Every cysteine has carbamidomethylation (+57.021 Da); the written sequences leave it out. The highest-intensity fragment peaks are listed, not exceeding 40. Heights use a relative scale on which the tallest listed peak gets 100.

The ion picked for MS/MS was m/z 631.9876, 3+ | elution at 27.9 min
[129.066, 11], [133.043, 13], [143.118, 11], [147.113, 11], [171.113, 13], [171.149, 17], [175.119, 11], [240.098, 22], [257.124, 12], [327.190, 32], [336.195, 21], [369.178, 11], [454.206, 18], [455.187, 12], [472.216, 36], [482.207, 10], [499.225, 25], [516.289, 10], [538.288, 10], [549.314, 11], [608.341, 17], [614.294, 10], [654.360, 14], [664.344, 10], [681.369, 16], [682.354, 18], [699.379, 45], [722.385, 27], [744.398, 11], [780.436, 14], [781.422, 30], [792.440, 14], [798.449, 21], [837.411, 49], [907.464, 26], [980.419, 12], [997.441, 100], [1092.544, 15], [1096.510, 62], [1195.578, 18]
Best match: [Carbamyl]-SQGRKVVVCDNGTGFVK
Est. probability: 0.90
Mods: carbamylation on the N-terminus; Chemical formula: C79H132N26O26S; Share of listed intensity explained: 40%; Bonds covered: 7 of 16; Protein: Actin-related protein 2 (ACTR2, P61160); Organism: Homo sapiens
Assigned peaks:
mz,ion
147.113,y1 +K
608.341,y6
722.385,y7 +N
837.411,y8 +D
997.441,y9 +C
499.225,y9++
1096.510,y10 +V
1195.578,y11 +V
980.419,y9-NH3
133.043,imm(C(cam))

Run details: The biological material was derived from Homo sapiens. Sample details: strain: U2OS; material: cells; method: Q Exactive HF; fraction: F3. Ion dissociation was performed by HCD.